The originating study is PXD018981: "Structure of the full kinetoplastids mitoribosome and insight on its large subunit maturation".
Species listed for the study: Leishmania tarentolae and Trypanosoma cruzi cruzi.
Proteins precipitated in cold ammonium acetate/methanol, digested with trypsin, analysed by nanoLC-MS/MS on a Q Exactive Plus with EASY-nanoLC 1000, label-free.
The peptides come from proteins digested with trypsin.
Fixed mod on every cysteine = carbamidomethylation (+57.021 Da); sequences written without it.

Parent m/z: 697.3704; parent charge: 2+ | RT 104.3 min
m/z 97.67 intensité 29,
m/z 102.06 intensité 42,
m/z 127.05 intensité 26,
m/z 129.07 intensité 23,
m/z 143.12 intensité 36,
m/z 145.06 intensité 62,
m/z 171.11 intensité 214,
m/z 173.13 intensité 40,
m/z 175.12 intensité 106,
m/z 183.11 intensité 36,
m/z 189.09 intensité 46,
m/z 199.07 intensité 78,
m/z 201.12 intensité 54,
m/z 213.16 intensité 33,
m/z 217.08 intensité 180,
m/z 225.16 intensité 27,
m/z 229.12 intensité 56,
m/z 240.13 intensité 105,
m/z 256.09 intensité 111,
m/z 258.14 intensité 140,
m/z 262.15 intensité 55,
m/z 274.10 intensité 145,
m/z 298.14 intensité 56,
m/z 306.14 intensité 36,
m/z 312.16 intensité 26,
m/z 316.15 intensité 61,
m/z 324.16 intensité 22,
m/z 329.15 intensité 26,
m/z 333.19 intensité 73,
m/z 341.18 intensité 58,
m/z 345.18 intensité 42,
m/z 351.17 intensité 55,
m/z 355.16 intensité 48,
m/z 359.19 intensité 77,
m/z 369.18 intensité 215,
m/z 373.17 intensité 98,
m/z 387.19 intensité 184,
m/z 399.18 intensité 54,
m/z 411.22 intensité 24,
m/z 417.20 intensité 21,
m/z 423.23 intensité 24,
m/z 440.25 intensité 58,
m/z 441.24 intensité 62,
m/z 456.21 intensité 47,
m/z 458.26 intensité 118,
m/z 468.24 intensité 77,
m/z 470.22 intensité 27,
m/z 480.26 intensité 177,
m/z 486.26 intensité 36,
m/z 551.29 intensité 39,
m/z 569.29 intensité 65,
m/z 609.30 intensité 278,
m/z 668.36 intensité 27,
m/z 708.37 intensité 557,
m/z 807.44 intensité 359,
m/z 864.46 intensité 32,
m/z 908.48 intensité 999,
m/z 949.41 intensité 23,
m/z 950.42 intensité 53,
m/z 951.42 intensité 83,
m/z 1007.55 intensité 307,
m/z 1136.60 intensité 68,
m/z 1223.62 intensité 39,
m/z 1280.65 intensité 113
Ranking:
- LGSEVTVVEFASR | 0.99
Chemical formula: C61H100N16O21
Monoisotopic mass: 1392.7249 Da
Intensity explained: 86%
Cleavages seen: 12 of 12
Organism: Leishmania tarentolae
Order taken from the database: none
Interpreted peaks:
* 102.06 = imm E
* 127.05 = GS-H2O internal
* 143.12 = a2
* 145.06 = GS internal
* 171.11 = b2
* 173.13 = VT-CO internal
* 175.12 = y1
* 183.11 = VT-H2O internal
* 189.09 = SE-CO internal
* 199.07 = SE-H2O internal
* 201.12 = VT internal
* 217.08 = SE internal
* 229.12 = EV internal
* 240.13 = b3-H2O
* 256.09 = GSE-H2O internal
* 258.14 = b3
* 262.15 = y2
* 274.10 = GSE internal
* 298.14 = SEV-H2O internal
* 306.14 = FAS internal
* 316.15 = SEV internal
* 333.19 = y3
* 359.19 = a4
* 369.18 = b4-H2O
* 373.17 = GSEV internal
* 387.19 = b4
* 417.20 = SEVT internal
* 458.26 = a5
* 468.24 = b5-H2O
* 480.26 = y4
* 486.26 = b5
* 569.29 = b6-H2O
* 609.30 = y5
* 668.36 = b7-H2O
* 708.37 = y6
* 807.44 = y7
* 908.48 = y8
* 1007.55 = y9
* 1136.60 = y10
* 1223.62 = y11
* 1280.65 = y12